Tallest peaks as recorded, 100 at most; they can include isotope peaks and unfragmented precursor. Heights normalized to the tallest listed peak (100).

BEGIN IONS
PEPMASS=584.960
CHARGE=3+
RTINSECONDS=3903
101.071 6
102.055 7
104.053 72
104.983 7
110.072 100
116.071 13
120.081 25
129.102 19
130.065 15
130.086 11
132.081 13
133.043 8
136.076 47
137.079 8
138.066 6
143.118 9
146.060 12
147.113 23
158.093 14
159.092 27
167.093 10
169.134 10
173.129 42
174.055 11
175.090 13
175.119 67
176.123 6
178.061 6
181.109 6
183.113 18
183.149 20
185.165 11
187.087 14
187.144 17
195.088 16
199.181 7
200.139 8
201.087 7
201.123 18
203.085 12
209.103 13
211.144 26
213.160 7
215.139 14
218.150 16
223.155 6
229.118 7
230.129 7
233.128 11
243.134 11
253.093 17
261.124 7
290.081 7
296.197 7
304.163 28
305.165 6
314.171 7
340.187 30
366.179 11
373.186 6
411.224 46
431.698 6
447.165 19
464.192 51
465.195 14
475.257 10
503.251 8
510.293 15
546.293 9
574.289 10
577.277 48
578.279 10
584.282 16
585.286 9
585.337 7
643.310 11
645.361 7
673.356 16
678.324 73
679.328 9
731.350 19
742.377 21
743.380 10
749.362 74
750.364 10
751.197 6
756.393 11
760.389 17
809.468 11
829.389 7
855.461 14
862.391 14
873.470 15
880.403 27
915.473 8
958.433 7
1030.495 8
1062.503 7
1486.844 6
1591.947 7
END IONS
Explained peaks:
175.119  y1 +R
304.163  y2 +E
464.192  y3 +C[Carbamidomethyl]
577.277  y4 +I
678.324  y5 +T
749.362  y6 +A
880.403  y7 +M
261.124  b2 +YP
503.251  b4 +LE
574.289  b5 +A
673.356  b6 +V
760.389  b7 +S
873.470  b8 +I
158.093  y1-NH3
447.165  y3-NH3
731.350  y6-H2O
366.179  y6-H2O(2+)
862.391  y7-H2O
431.698  y7-H2O(2+)
1062.503  y9-H2O
742.377  b7-H2O
855.461  b8-H2O
233.128  a2
475.257  a4
546.293  a5
645.361  a6
173.129  int. SI-CO
175.090  int. MA-CO
183.113  int. SI-H2O
183.149  int. PL-CO
187.144  int. TI-CO
201.087  int. EA
201.123  int. SI
203.085  int. MA
211.144  int. PL
215.139  int. TI
243.134  int. LE
290.081  int. C[Carbamidomethyl]E
314.171  int. LEA
340.187  int. PLE
411.224  int. PLEA
510.293  int. PLEAV
102.055  imm E
104.053  imm M
133.043  imm C(cam)
136.076  imm Y
137.079  imm Y isotope
176.123  y1 isotope
305.165  y2 isotope
465.195  y3 isotope
578.279  y4 isotope
679.328  y5 isotope
743.380  b7-H2O isotope
750.364  y6 isotope
Sequence: YPLEAVSIMATIC[Carbamidomethyl]ER
P(correct): 0.99
Other candidates: none found
Modified residues: carbamidomethylation on C13 | Theoretical neutral mass: 1751.8586 Da | Taxon: Escherichia coli | Observed mass: 1751.858 Da | Order not fixed by the main ion series: Y1-P2, L3-E4

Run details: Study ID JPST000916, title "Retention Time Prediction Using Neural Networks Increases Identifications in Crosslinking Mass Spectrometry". Taxon: Escherichia coli. E. coli K-12 lysate SEC-fractionated, crosslinked with DSS, pooled, reduced/alkylated, LysC/trypsin digested, SCX and hSAX fractionated; nano-RP C18 50 cm LC, Q Exactive HF (or Fusion Lumos), top10 stepped-HCD, precursors z=3-6. Experimental condition: strain: K-12 BW25113; material: cell lysate (soluble high molecular weight proteome); treatment: crosslinked with disuccinimidyl suberate; extract: SEC fractions pooled, SCX and hSAX fractionation; fraction: SCX 18, hSAX 10. The digest was prepared with trypsin.